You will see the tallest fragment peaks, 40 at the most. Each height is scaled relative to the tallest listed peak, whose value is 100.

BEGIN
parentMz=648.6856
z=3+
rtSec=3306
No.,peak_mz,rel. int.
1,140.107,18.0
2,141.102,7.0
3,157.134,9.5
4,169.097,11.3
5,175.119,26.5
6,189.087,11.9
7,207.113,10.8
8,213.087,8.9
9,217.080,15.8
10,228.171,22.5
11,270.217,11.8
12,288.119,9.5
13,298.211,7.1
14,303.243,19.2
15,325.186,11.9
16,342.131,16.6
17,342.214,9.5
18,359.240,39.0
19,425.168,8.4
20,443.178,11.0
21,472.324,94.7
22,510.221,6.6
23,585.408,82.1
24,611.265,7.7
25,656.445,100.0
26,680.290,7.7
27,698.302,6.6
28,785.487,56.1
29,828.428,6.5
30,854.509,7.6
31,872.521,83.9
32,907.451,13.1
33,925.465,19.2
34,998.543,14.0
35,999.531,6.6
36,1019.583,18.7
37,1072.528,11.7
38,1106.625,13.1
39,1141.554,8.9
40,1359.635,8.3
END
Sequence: VKPAPDETSFSEALLK[+56.0262]R - fairly confident
Monoisotopic mass: 1943.0364 Da
Share of listed intensity explained: 86%
Cleavages seen: 10 of 16
Protein: Interleukin enhancer-binding factor 2 (ILF2, Q12905)
Protein positions: 44-60
Ions assigned: 656.445 y5+ | 472.324 y3+ | 872.521 y7+ | 585.408 y4+ | 785.487 y6+ | 359.240 y2+ | 175.119 y1+ | 228.171 b2+ | 925.465 b9+ | 1019.583 y8+ | 342.131 internal PDE | 217.080 internal SE | 1106.625 y9+ | 907.451 b9-H2O+ | 189.087 internal TS | 270.217 internal LK[+56.0262]-CO | 1072.528 b10+ | 169.097 internal PA | 443.178 internal PDET | 288.119 internal SEA | 342.214 y2-NH3+ | 213.087 internal PD | 1141.554 b11-H2O+ | 1359.635 b13+ | 611.265 internal PAPDET | 854.509 y7-H2O+ | 298.211 internal LK[+56.0262] | 141.102 internal PA-CO | 510.221 internal PAPDE

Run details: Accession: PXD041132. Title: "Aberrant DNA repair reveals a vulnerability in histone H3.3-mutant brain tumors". The sample was sourced from Homo sapiens. Experimental condition: strain: U2OS; material: cells (histone gel bands from total extract). Proteins were subjected to digestion with trypsin. Which instrument and fragmentation? Q Exactive HF and HCD.